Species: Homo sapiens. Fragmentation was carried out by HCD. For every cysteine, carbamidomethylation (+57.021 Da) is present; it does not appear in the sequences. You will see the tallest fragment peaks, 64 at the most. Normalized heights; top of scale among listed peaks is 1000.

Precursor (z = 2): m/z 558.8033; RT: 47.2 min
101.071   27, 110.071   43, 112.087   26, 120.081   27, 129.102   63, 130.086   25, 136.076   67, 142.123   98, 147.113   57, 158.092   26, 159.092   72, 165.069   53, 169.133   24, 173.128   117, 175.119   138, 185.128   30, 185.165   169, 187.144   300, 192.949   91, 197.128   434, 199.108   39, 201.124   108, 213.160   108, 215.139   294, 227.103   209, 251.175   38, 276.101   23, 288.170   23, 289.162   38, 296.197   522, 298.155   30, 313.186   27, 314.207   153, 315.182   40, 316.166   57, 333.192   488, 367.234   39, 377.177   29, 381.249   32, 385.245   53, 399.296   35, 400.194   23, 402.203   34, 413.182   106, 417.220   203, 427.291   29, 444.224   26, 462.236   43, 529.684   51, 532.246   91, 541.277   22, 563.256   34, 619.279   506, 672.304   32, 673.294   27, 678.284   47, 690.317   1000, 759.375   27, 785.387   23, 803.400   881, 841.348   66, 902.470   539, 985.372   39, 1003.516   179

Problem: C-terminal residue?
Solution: Residue: arginine (R).

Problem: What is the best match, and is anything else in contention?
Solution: ITVLASDQGGR, 0.99

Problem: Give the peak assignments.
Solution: 101.071 (immonium Q) | 112.087 (immonium R-NH3) | 158.092 (y1-NH3) | 173.128 (internal-TV-CO) | 175.119 (y1) | 185.128 (internal-LA) | 185.165 (internal-VL-CO) | 187.144 (a2) | 197.128 (b2-H2O) | 201.124 (internal-TV) | 213.160 (internal-VL) | 215.139 (b2) | 289.162 (y3) | 296.197 (b3-H2O) | 314.207 (b3) | 385.245 (internal-TVLA) | 399.296 (a4) | 400.194 (y4-NH3) | 402.203 (y8(2+)) | 417.220 (y4) | 427.291 (b4) | 532.246 (y5) | 619.279 (y6) | 672.304 (y7-H2O) | 673.294 (y7-NH3) | 690.317 (y7) | 785.387 (y8-H2O) | 803.400 (y8) | 902.470 (y9) | 1003.516 (y10)

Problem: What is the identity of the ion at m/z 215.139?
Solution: The signal at m/z 215.139 corresponds to b2, namely the first 2 residues (IT), charge 1+.

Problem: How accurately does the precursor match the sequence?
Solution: Calc. m/z 558.8040, error -1.3 ppm.

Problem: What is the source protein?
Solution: Desmocollin-2 (DSC2, Q02487), residues 547 to 557.

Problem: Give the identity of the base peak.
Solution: That's y7 at m/z 690.317, in other words the last 7 residues (ASDQGGR), charge 1+.